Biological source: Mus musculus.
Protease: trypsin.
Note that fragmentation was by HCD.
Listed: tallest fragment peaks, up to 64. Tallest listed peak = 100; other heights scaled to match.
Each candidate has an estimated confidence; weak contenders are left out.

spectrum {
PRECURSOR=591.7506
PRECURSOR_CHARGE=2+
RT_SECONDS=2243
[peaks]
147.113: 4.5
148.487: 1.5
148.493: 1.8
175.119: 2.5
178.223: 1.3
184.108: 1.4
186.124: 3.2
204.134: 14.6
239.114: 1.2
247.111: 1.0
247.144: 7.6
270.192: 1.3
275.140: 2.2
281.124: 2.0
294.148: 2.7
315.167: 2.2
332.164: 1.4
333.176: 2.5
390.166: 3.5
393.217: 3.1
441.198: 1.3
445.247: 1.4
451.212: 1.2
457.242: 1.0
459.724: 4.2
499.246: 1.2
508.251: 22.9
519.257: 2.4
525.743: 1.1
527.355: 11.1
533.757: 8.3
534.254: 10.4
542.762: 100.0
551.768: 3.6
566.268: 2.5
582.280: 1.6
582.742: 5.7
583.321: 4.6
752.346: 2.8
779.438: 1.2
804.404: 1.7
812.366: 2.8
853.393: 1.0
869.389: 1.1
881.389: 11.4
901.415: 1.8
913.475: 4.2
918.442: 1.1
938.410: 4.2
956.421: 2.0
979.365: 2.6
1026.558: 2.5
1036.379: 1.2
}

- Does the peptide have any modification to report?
  Yes. To be listed: phosphorylation on S1.

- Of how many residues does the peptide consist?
  It has 9 residues.

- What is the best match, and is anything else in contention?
  S[+79.9663]PNREWEGK
Match probability: 99%

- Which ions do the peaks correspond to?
  147.11 y1 | 186.12 y2-H2O | 204.13 y2 | 281.12 b3-H3PO4 | 315.17 y3-H2O | 333.18 y3 | 441.20 b7-H3PO4++ | 451.21 y7-NH3++ | 459.72 y7++ | 499.25 y8-H2O++ | 508.25 y8++ | 519.26 y4 | 542.76 precursor-H3PO4++ | 566.27 b5-H3PO4 | 582.74 precursor-H2O++ | 752.35 b6-H3PO4 | 804.40 y6 | 812.37 PNREWE internal | 881.39 b7-H3PO4 | 901.42 y7-NH3 | 918.44 y7 | 938.41 b8-H3PO4 | 979.37 b7 | 1036.38 b8